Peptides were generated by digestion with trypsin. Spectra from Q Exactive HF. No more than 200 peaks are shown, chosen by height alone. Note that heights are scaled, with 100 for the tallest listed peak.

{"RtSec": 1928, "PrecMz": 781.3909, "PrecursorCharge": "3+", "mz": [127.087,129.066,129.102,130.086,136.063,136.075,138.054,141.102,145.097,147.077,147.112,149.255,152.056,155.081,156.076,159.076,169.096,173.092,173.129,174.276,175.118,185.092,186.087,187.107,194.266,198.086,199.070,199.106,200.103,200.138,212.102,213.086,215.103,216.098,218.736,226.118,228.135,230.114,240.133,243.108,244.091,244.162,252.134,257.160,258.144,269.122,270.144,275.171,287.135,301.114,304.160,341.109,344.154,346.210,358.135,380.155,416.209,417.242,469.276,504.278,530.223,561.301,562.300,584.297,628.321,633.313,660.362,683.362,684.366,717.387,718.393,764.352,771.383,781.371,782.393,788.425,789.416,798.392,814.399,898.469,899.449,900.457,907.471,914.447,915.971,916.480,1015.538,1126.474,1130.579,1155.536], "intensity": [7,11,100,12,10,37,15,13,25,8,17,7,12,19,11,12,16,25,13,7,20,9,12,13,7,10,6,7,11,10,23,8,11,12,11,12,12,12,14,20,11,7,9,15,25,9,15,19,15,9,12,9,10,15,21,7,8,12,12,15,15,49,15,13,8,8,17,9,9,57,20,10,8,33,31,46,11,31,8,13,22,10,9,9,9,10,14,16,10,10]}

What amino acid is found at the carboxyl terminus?
Lysine [K].

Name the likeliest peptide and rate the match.
ATGGQDPATAKDVDVQAGVGSAAQK
Estimated confidence: 0.99

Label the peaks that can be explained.
m/z 147.11: y1
m/z 275.17: y2
m/z 346.21: y3
m/z 417.24: y4
m/z 504.28: y5
m/z 561.30: y6
m/z 660.36: y7
m/z 717.39: y8
m/z 788.43: y9
m/z 1015.54: y11
m/z 1130.58: y12
m/z 173.09: b2
m/z 230.11: b3
m/z 287.14: b4
m/z 530.22: b6
m/z 129.10: y1-H2O
m/z 130.09: y1-NH3
m/z 257.16: y2-H2O
m/z 258.14: y2-NH3
m/z 898.47: y10-H2O
m/z 899.45: y10-NH3
m/z 155.08: b2-H2O
m/z 212.10: b3-H2O
m/z 269.12: b4-H2O
m/z 145.10: a2
m/z 198.09: int(TGG-H2O)
m/z 216.10: int(TGG)
m/z 228.14: int(AGV)
m/z 243.11: int(GGQ)
m/z 252.13: int(PAT-H2O)
m/z 270.14: int(PAT)
m/z 301.11: int(GQD)
m/z 344.15: int(TGGQ)
m/z 358.14: int(GGQD)
m/z 469.28: int(PATAK)
m/z 562.30: y6 13C
m/z 718.39: y8 13C
m/z 900.46: y10-NH3 13C

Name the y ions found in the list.
y1, y2, y3, y4, y5, y6, y7, y8, y9, y11 and y12.

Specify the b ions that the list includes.
b2, b3, b4 and b6.